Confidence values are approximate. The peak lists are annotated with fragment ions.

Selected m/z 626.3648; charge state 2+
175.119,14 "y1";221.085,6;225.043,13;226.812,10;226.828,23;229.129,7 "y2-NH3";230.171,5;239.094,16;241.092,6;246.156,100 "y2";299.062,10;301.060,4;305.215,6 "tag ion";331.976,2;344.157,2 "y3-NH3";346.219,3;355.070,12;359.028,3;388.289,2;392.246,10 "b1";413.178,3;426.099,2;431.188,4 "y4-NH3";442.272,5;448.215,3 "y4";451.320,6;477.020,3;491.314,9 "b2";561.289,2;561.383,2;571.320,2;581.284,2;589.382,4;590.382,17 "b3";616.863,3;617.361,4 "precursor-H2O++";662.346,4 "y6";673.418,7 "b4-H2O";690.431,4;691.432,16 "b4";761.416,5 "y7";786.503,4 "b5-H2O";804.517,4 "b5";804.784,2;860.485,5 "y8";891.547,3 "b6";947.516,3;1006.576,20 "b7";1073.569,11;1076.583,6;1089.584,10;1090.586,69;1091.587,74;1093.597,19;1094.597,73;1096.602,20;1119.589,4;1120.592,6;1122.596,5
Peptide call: [TMTpro]-SVVTISDAR
P(correct): 0.99
Monoisotopic mass: 1250.7155 Da
Intensity explained: 35%
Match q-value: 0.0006
Source protein: Copper chaperone PCu(A)C (Bd3224, Q6MID7)
Precursor neutral mass: 1250.715 Da
Residues whose order the peaks leave open: none

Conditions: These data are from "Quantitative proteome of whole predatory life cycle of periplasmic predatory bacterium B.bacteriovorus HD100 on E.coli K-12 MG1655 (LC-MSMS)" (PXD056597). Species: Bdellovibrio bacteriovorus HD100. Experimental condition: strain: HD100 and K-12 MG1655; material: cell pellet; genotype: wild type; medium: Ca/HEPES buffer. Digestion was done with trypsin. Run on Orbitrap Fusion Lumos.